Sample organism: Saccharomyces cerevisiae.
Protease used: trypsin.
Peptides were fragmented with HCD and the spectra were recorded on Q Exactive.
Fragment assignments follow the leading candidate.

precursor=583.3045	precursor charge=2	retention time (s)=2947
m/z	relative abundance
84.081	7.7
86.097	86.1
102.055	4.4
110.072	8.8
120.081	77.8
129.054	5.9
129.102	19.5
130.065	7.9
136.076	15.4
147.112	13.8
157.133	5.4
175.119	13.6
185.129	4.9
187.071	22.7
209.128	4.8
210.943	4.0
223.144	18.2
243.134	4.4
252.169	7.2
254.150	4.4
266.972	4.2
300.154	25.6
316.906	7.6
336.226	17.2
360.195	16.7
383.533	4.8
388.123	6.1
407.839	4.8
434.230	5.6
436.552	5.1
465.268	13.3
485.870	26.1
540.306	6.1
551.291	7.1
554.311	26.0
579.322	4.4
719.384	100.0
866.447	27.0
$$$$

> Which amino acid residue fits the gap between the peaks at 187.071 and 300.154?
Gap of 113.083 observed, consistent with residue mass 113.084 for leucine or isoleucine (L/I).

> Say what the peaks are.
y1 +R	175.119
y4 +NYV	551.291
y6 +PA	719.384
y6²⁺	360.195
y7 +F	866.447
b2 +EG	187.071
b3 +I	300.154
a1	102.055
imm(L/I)	86.097
imm(F)	120.081
imm(Y)	136.076

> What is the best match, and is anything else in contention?
EGIFPANYVR, 99%

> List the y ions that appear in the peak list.
y1, y4, y6 and y7.

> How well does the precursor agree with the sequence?
Calculation gives m/z 583.3037, hence an error of +1.4 ppm.